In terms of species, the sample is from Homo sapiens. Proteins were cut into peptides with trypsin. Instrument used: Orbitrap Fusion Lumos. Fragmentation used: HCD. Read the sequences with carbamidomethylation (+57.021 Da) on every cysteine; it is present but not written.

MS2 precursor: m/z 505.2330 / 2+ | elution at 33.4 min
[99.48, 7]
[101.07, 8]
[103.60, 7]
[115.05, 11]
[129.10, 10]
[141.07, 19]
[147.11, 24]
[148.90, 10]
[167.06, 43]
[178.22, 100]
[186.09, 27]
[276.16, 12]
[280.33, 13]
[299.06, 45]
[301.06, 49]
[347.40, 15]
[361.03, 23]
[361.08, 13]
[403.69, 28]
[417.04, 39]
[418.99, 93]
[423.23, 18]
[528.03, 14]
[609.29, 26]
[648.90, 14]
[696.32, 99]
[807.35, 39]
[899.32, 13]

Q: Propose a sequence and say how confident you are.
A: GGAQSGEFEK (99%)

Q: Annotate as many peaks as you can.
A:
imm. Q: 101.07
b2: 115.05
y1-H2O: 129.10
y1: 147.11
b3: 186.09
y2: 276.16
y7-H2O^2+: 403.69
y3: 423.23
y5: 609.29
y6: 696.32
y7-NH3: 807.35

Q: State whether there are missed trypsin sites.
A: Missed sites: 0.

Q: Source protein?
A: Adenomatous polyposis coli protein (APC, P25054), residues 1677 to 1686.

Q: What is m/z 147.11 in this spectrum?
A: m/z 147.11 is y1: the last residue (K), charge 1+.

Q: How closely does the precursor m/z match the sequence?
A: Compared with the calculated m/z (505.2329), the error amounts to +0.2 ppm.